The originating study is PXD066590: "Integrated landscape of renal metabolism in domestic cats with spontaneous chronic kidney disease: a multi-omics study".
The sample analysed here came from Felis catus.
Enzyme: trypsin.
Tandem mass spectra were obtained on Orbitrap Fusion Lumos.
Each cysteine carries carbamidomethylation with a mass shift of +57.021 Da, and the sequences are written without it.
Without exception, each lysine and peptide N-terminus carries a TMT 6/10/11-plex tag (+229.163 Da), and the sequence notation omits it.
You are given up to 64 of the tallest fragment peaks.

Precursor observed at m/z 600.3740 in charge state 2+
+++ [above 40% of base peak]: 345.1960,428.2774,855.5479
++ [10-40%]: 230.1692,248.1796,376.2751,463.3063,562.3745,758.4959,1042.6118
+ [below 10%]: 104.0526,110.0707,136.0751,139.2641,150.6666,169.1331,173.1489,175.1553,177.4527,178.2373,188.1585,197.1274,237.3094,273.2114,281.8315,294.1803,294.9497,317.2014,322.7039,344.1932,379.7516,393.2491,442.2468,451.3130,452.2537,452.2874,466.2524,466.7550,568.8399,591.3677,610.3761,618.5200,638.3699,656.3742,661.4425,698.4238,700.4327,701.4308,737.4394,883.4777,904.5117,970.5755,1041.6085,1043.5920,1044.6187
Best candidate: DPPVVSK
Probability correct: 0.99
Mods: only the fixed ones
Error: +0.6 ppm
Intensity explained: 73%
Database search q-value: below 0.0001
Order not shown by the fragments: none
Assignments:
169.1331  int(PV-CO)
197.1274  int(PV)
230.1692  cleaved tag
294.1803  int(PPV)
317.2014  a(1)
345.1960  b(1)
376.2751  y(1)
379.7516  y(5)++
393.2491  int(PPVV)
428.2774  y(6)++
442.2468  b(2)
463.3063  y(2)
562.3745  y(3)
591.3677  prec-H2O++
610.3761  a(4)
638.3699  b(4)
661.4425  y(4)
737.4394  b(5)
758.4959  y(5)
855.5479  y(6)